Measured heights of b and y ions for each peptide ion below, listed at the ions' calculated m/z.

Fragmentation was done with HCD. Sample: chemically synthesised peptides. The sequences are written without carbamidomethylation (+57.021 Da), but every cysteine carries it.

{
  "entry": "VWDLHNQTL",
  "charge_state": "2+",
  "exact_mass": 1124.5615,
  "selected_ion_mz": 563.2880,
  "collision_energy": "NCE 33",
  "peaks": [[132.102, 509, "y1"], [233.150, 519, "y2"], [286.155, 689, "b2"], [401.182, 290, "b3"], [447.217, 110, "b7^2+"], [475.251, 180, "y4"], [612.310, 559, "y5"], [651.325, 150, "b5"], [725.394, 270, "y6"], [765.368, 260, "b6"], [840.421, 999, "y7"], [893.426, 350, "b7"], [1026.500, 569, "y8"]]
}

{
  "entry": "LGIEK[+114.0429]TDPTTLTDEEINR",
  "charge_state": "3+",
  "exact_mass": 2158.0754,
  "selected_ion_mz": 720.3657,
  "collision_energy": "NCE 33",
  "peaks": [[171.113, 160, "b2"], [175.119, 120, "y1"], [284.197, 70, "b3"], [289.162, 130, "y2"], [402.246, 210, "y3"], [413.239, 80, "b4"], [436.230, 20, "b7^2+"], [438.707, 20, "y7^2+"], [484.756, 10, "b8^2+"], [531.289, 270, "y4"], [535.280, 10, "b9^2+"], [545.772, 10, "y9^2+"], [585.804, 20, "b10^2+"], [644.823, 30, "y11^2+"], [655.377, 100, "b5"], [660.331, 519, "y5"], [702.336, 20, "y12^2+"], [756.425, 70, "b6"], [775.358, 599, "y6"], [871.452, 240, "b7"], [876.406, 999, "y7"], [879.426, 20, "b15^2+"], [938.450, 30, "y15^2+"], [968.505, 10, "b8"], [989.490, 290, "y8"], [1069.552, 40, "b9"], [1090.537, 190, "y9"], [1170.600, 50, "b10"], [1191.585, 40, "y10"], [1288.638, 70, "y11"], [1403.665, 10, "y12"], [1504.713, 10, "y13"]]
}

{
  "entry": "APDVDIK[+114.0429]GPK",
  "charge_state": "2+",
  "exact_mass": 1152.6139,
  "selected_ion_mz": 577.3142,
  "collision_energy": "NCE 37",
  "peaks": [[147.113, 50, "y1"], [169.097, 160, "b2"], [244.166, 150, "y2"], [284.124, 350, "b3"], [301.187, 549, "y3"], [383.193, 20, "b4"], [493.269, 10, "y8^2+"], [498.219, 50, "b5"], [541.796, 440, "y9^2+"], [543.325, 519, "y4"], [611.304, 10, "b6"], [656.409, 390, "y5"], [771.436, 769, "y6"], [870.504, 539, "y7"], [985.531, 999, "y8"], [1082.584, 90, "y9"]]
}

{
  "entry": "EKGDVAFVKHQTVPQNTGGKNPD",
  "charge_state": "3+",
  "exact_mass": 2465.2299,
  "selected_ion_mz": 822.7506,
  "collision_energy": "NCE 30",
  "peaks": [[231.098, 999, "y2"], [258.145, 50, "b2"], [315.166, 40, "b3"], [345.140, 180, "y3"], [430.193, 120, "b4"], [473.235, 30, "y4"], [514.244, 410, "y10^2+"], [529.262, 40, "b5"], [530.257, 40, "y5"], [587.278, 70, "y6"], [600.299, 40, "b6"], [620.328, 100, "b11^2+"], [670.852, 40, "b12^2+"], [688.326, 70, "y7"], [720.386, 410, "b13^2+"], [746.861, 80, "y14^2+"], [747.367, 90, "b7"], [802.369, 90, "y8"], [810.908, 70, "y15^2+"], [846.436, 80, "b8"], [860.442, 80, "y16^2+"], [889.963, 50, "b16^2+"], [933.977, 90, "y17^2+"], [969.495, 140, "y18^2+"], [974.531, 40, "b9"], [997.508, 50, "b19^2+"], [1027.480, 739, "y10"], [1061.556, 160, "b20^2+"], [1105.053, 200, "y21^2+"], [1118.577, 170, "b21^2+"], [1126.549, 50, "y11"], [1227.596, 40, "y12"], [1439.764, 140, "b13"]]
}

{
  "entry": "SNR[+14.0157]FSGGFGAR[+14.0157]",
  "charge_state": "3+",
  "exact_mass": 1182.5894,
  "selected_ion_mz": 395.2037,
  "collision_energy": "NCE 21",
  "peaks": [[159.100, 30, "y3^2+"], [186.603, 20, "b3^2+"], [189.135, 50, "y1"], [202.082, 30, "b2"], [232.634, 250, "y4^2+"], [260.137, 10, "b4^2+"], [260.172, 70, "y2"], [261.145, 40, "y5^2+"], [289.656, 140, "y6^2+"], [303.653, 70, "b5^2+"], [317.193, 999, "y3"], [332.164, 30, "b6^2+"], [360.675, 50, "b7^2+"], [372.199, 90, "b3"], [434.209, 40, "b8^2+"], [464.262, 280, "y4"], [491.764, 190, "y9^2+"], [519.267, 80, "b4"], [521.283, 230, "y5"], [548.786, 170, "y10^2+"], [578.305, 420, "y6"], [606.299, 200, "b5"], [663.321, 150, "b6"], [665.337, 80, "y7"], [720.342, 320, "b7"], [867.411, 20, "b8"]]
}

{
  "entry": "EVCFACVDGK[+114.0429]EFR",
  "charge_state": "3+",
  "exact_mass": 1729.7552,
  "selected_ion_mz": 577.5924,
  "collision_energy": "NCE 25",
  "peaks": [[175.119, 80, "y1"], [229.118, 170, "b2"], [322.187, 150, "y2"], [347.188, 40, "y4^2+"], [375.698, 160, "y5^2+"], [389.149, 60, "b3"], [433.212, 150, "y6^2+"], [451.230, 150, "y3"], [482.746, 120, "y7^2+"], [562.761, 490, "y8^2+"], [598.280, 789, "y9^2+"], [607.254, 30, "b5"], [671.814, 829, "y10^2+"], [693.368, 70, "y4"], [750.389, 320, "y5"], [751.829, 999, "y11^2+"], [767.285, 30, "b6"], [865.416, 549, "y6"], [964.485, 330, "y7"], [1124.515, 190, "y8"], [1195.552, 130, "y9"]]
}

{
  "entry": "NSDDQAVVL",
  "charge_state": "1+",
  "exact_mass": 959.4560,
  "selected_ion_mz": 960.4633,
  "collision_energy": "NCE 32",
  "peaks": [[202.082, 310, "b2"], [231.170, 50, "y2"], [317.109, 180, "b3"], [432.136, 410, "b4"], [560.195, 300, "b5"], [631.232, 999, "b6"], [730.300, 350, "b7"], [829.369, 70, "b8"]]
}

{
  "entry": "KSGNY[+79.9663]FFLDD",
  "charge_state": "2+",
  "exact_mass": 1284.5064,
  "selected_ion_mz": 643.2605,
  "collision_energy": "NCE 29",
  "peaks": [[134.045, 170, "y1"], [249.072, 609, "y2"], [362.156, 110, "y3"], [509.224, 40, "y4"], [630.228, 190, "b5"], [777.297, 529, "b6"], [924.365, 999, "b7"], [1037.449, 549, "b8"], [1152.476, 110, "b9"]]
}